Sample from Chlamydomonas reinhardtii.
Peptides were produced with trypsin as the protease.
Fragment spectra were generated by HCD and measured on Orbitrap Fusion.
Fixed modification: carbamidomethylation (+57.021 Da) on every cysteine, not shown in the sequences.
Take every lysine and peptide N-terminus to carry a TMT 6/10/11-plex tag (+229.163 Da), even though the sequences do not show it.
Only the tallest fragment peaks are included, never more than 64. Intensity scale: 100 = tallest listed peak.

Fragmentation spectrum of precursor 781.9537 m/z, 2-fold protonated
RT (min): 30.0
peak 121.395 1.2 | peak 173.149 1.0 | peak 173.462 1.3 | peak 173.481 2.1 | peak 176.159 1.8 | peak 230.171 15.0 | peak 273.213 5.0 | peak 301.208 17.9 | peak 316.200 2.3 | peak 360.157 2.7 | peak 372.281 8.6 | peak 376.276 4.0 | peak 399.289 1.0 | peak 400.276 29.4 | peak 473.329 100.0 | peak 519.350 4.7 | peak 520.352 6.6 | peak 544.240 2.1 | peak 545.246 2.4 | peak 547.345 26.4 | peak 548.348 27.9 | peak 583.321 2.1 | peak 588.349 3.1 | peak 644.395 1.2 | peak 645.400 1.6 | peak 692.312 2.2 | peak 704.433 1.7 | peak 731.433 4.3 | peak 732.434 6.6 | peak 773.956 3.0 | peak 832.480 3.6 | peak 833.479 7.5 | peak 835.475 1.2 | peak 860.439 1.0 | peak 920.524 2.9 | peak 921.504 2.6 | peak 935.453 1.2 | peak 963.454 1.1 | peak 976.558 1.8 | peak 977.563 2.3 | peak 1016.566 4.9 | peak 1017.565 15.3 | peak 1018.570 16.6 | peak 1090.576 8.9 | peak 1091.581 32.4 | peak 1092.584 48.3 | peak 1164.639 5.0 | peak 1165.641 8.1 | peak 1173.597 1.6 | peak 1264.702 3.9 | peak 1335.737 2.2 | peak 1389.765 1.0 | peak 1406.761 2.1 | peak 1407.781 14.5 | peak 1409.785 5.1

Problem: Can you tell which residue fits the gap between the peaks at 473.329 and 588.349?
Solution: The gap is 115.020, which matches aspartate (D), residue mass 115.027.

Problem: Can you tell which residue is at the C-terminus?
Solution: K, lysine.

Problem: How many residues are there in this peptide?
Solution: It has 10 residues.

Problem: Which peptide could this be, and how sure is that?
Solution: AVFPSPFDPK
Match confidence: very high, 99%
Alternative assignments: none found

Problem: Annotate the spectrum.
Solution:
mz,ion
230.171,cleaved tag
273.213,a1+
301.208,b1+
360.157,internal PFD
372.281,a2+
376.276,y1+
400.276,b2+
473.329,y2+
519.350,a3+
544.240,internal PSPFD
547.345,b3+
588.349,y3+
644.395,b4+
731.433,b5+
832.480,y5+
1016.566,y7+
1090.576,b8+

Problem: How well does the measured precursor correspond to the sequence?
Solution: From the calculated m/z, 781.9528, an error of +1.2 ppm follows.

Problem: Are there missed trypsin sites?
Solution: None present.

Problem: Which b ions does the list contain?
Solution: b1, b2, b3, b4, b5 and b8.